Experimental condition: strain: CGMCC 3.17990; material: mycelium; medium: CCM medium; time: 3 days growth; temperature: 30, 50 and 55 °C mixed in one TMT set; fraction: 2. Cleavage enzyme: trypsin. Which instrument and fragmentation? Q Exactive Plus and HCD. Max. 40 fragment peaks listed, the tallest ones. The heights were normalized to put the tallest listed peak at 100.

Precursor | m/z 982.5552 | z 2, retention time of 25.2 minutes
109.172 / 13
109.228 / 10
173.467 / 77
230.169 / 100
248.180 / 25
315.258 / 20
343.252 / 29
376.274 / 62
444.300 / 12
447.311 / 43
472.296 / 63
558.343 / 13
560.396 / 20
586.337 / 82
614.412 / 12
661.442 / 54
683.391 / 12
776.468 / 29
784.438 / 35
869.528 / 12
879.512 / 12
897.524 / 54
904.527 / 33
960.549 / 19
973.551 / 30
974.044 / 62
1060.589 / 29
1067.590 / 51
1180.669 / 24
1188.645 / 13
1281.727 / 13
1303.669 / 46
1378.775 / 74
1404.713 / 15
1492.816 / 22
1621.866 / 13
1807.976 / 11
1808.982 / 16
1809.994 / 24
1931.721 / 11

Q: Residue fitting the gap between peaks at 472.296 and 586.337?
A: It works out to 114.041, which fits asparagine (N) (residue mass 114.043).

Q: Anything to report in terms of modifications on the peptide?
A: Yes, a TMT 6/10/11-plex tag on the N-terminus and a TMT 6/10/11-plex tag on K13.

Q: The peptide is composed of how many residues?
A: 13 amino acid residues.

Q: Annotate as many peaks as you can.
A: cleaved tag 230.169, a1 315.258, b1 343.252, y1 376.274, a2 444.300, y2 447.311, b2 472.296, a3 558.343, y3 560.396, b3 586.337, y4 661.442, b4 683.391, y5 776.468, b5 784.438, a6 869.528, b6-H2O 879.512, b6 897.524, y6 904.527, p-H2O²⁺ 973.551, p-NH3²⁺ 974.044, b7 1060.589, y7 1067.590, y8 1180.669, b8 1188.645, y9 1281.727, b9 1303.669, y10 1378.775, b10 1404.713, y11 1492.816, y12 1621.866

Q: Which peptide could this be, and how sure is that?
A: (tmt)-LENPTLYQDTLAK(tmt) (confidence 99%)

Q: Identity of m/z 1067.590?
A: The ion y7 accounts for m/z 1067.590: the last 7 residues (YQDTLAK), charge 1+.